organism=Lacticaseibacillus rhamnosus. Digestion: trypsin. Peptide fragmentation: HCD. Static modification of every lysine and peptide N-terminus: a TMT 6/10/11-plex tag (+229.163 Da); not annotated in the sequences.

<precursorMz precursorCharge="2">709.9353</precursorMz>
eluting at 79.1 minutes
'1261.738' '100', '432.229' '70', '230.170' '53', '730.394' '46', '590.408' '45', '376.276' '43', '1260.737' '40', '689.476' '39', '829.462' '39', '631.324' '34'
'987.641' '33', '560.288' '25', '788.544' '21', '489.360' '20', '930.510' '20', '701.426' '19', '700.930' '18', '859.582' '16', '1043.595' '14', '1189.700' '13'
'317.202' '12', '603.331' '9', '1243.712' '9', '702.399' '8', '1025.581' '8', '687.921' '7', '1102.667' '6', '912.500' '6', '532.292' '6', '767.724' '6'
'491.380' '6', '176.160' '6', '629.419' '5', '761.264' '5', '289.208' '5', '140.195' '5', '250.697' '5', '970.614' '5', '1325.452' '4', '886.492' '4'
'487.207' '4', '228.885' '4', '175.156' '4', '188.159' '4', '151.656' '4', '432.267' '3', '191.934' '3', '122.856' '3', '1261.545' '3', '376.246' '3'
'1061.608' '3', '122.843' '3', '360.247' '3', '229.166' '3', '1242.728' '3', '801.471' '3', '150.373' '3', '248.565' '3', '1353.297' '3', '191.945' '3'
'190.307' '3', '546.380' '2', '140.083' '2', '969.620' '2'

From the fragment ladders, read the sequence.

Precursor m/z = 709.9353, charge = 2+, neutral mass = 1417.856 Da.

y series, read from the C-terminus, beginning at water plus a proton (19.018):
y1 376.276: +357.258 = K(+229.16)
y2 489.360: +113.084 = L/I
y3 590.408: +101.048 = T
y4 689.476: +99.068 = V
y5 788.544: +99.068 = V
y6 859.582: +71.038 = A
y7 987.641: +128.059 = Q
y8 1102.667: +115.026 = D
From the last y ion to the whole peptide (MH+): 316.20 = S with the terminal +229.16

Reading the b ions from the N-terminus, with a proton (1.007) as the start:
b1 317.202: +316.195 = S with the terminal +229.16
b2 432.229: +115.027 = D
b3 560.288: +128.059 = Q
b4 631.324: +71.036 = A
b5 730.394: +99.070 = V
b6 829.462: +99.068 = V
b7 930.510: +101.048 = T
b8 1043.595: +113.085 = L/I
From: last b ion; to: whole peptide (MH+ - H2O); difference: 357.26 = K(+229.16)

SDQAVVTLK is the matched peptide, and its calculated mass is 1417.855 Da. Telling L from I takes more than these masses.

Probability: 99%
Marked peaks: y1 = 376.276; y2 = 489.360; y3 = 590.408; y4 = 689.476; y5 = 788.544; y6 = 859.582; y7 = 987.641; y8 = 1102.667; b1 = 317.202; b2 = 432.229; b3 = 560.288; b4 = 631.324; b5 = 730.394; b6 = 829.462; b7 = 930.510; b8 = 1043.595; y7-NH3 = 970.614; b7-H2O = 912.500; b8-H2O = 1025.581; a1 = 289.208; a3 = 532.292; a4 = 603.331; a5 = 702.399; a6 = 801.471; prec-H2O^2 = 700.930; prec-NH3^2 = 701.426; tag ion = 230.170